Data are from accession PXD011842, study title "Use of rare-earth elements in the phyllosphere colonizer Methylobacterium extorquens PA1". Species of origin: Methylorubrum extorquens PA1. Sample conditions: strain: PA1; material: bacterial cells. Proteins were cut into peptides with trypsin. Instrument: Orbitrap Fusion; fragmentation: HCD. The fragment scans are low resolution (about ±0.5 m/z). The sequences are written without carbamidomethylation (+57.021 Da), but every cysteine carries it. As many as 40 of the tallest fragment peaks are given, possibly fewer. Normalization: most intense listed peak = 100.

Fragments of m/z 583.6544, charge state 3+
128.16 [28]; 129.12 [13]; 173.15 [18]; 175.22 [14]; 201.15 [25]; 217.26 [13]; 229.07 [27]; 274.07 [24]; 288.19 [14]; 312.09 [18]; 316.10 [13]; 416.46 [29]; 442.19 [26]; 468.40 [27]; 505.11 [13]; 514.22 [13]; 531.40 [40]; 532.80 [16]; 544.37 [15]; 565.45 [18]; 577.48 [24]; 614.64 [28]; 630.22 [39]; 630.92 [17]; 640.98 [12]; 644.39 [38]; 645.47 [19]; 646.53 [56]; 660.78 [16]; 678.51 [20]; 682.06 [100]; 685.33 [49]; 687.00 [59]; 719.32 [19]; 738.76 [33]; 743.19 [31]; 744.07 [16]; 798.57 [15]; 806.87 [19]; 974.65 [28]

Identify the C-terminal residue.
R, that is, arginine.

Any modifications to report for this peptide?
No, there is none to report.

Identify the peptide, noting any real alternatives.
AAMLAGAVEHLAATPGIR, 99%

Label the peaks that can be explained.
y14++ = 682.06; y13++ = 646.53; y7 or b8 = 685.33; y15++ = 738.76; y9++ = 468.40; y4 = 442.19; b3 = 274.07; y3++ = 173.15; y10++ or b11++ = 532.80; y8 = 798.57; y1 = 175.22; y2 = 288.19

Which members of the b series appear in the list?
b3.

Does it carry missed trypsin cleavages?
No site was missed.

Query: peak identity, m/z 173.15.
The m/z 173.15 peak is y3++, meaning the last 3 residues (GIR), charge 2+.

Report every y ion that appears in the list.
y1, y2, y3, y4, y8, y9, y13, y14 and y15.